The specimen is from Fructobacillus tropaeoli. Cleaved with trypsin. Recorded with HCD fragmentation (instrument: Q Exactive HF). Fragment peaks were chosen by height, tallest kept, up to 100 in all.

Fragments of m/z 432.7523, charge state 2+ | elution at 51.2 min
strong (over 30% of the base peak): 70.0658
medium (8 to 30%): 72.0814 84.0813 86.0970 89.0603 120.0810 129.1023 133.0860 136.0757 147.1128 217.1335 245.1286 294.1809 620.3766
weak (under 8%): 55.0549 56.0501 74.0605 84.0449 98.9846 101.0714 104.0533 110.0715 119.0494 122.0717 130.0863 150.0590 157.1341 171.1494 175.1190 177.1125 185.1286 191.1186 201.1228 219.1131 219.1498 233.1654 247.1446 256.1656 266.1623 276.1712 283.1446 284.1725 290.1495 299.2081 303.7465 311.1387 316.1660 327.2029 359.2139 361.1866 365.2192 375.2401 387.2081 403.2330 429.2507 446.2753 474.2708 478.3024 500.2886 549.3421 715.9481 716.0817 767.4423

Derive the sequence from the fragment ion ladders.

Precursor m/z = 432.7523, charge = 2+, neutral mass = 863.490 Da.

y series, C-terminal end first, starting from the mass of water plus a proton (19.018):
y1 147.1128: +128.0950 = K
y2 294.1809: +147.0681 = F
y3 365.2192: +71.0383 = A
y4 478.3024: +113.0832 = L/I
y5 549.3421: +71.0397 = A
y6 620.3766: +71.0345 = A
y7 767.4423: +147.0657 = F
Gap from the last y ion to MH+: 97.06 = P

b ladder as read from the N-terminus, with a proton (1.007) as the base:
b2 245.1286: +244.1213 = a gap that fits F + P, or L/I + M (order open)
b3 316.1660: +71.0374 = A
b5 500.2886: +184.1226 = a gap that fits A + L/I (order open)
Step from the last b ion to MH+ less water: 346.20 = a gap, not read here

For the matched peptide, PFAALAFK, the calculated mass is 863.491 Da. The masses do not tell L from I, so that choice is not read from the ladders.

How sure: 0.99
Peaks accounted for: 70.07 immonium P, 84.08 immonium K-NH3, 86.10 immonium L/I, 120.08 immonium F, 129.10 y1-H2O, 130.09 y1-NH3, 147.11 y1, 157.13 internal-AL-CO, 185.13 internal-AL, 191.12 internal-FA-CO, 217.13 a2, 219.11 internal-FA, 245.13 b2, 256.17 internal-AAL, 276.17 y2-H2O, 290.15 internal-FAA, 294.18 y2, 316.17 b3, 327.20 internal-AALA, 365.22 y3, 403.23 internal-FAAL, 478.30 y4, 500.29 b5, 549.34 y5, 620.38 y6, 767.44 y7